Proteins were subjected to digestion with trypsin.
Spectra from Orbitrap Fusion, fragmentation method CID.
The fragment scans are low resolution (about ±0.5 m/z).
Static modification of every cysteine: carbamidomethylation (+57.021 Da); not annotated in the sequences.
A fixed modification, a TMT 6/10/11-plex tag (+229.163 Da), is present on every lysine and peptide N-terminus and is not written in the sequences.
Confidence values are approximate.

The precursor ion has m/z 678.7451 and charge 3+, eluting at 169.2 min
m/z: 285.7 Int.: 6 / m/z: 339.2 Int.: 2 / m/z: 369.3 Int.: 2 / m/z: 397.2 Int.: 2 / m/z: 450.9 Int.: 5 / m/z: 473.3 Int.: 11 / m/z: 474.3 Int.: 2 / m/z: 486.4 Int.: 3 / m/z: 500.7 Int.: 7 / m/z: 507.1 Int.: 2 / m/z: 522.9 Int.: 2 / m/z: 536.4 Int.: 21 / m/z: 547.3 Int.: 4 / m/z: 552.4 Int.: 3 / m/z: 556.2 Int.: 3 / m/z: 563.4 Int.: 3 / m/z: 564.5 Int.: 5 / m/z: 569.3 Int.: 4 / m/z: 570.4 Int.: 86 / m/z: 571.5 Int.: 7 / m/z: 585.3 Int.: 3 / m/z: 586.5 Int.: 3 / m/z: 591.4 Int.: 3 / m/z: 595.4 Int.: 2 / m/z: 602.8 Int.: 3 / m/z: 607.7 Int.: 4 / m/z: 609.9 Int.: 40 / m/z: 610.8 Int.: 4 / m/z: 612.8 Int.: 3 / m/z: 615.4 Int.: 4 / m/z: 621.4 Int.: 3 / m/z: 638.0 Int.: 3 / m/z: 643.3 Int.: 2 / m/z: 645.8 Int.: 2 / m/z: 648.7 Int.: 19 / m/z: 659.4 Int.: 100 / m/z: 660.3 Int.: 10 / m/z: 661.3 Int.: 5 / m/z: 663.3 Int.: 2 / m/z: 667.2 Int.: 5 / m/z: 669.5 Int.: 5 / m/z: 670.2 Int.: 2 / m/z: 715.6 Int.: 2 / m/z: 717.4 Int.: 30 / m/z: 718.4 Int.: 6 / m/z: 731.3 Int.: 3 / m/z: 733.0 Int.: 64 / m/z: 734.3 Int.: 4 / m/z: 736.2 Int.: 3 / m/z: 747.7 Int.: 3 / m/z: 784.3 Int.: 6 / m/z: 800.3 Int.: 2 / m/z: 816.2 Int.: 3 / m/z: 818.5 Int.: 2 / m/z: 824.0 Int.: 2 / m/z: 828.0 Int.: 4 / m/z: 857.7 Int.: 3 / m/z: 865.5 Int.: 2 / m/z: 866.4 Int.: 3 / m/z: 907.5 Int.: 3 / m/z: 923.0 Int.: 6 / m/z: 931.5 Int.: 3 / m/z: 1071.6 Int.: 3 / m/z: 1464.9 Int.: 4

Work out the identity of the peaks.
y2: 473.3
y3: 570.4
y3²⁺: 285.7
y4: 717.4
y9²⁺: 602.8
b9: 1071.6
b9²⁺: 536.4
b10²⁺: 609.9
b11²⁺: 659.4
b12: 1464.9
b12²⁺: 733.0
y3-H2O: 552.4
y2 iso1: 474.3
y3 iso1: 571.5
y4 iso1: 718.4

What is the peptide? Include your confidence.
1. FTAALPGLAFVFPPK, probability 99%

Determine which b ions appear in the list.
b9, b10, b11 and b12.

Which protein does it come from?
LicD/FKTN/FKRP nucleotidyltransferase domain-containing protein (PAPYR_8571, A0ABQ8UG19), residues 486 to 500.